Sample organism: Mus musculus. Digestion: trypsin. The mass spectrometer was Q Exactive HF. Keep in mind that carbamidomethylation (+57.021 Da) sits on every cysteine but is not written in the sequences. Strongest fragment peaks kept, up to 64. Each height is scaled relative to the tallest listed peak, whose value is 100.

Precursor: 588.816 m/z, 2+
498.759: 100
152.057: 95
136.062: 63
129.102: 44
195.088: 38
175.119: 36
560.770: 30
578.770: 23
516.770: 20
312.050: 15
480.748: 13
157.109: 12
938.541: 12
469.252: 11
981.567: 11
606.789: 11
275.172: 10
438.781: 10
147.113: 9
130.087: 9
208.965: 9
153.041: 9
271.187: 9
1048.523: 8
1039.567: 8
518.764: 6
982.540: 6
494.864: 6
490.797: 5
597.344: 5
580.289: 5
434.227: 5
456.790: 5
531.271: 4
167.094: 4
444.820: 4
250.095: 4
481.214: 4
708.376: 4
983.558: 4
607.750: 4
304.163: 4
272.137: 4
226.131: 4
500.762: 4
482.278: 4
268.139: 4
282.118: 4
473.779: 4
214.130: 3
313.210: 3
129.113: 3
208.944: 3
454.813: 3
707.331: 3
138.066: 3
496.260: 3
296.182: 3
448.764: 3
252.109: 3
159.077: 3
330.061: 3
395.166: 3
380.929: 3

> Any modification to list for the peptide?
Nope.

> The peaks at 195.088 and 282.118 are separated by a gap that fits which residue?
The gap comes to 87.030. The residue that fits is serine (S), residue mass 87.032.

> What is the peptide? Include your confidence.
HGSAQVKGHGAK
Match probability: 99%
Other contenders: n/a

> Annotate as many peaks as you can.
- 129.102: y1-H2O
- 130.087: y1-NH3
- 147.113: y1
- 167.094: a2
- 195.088: b2
- 275.172: y3
- 282.118: b3
- 469.252: y5
- 481.214: b5
- 580.289: b6
- 597.344: y6
- 708.376: b7
- 982.540: y10
- 1039.567: y11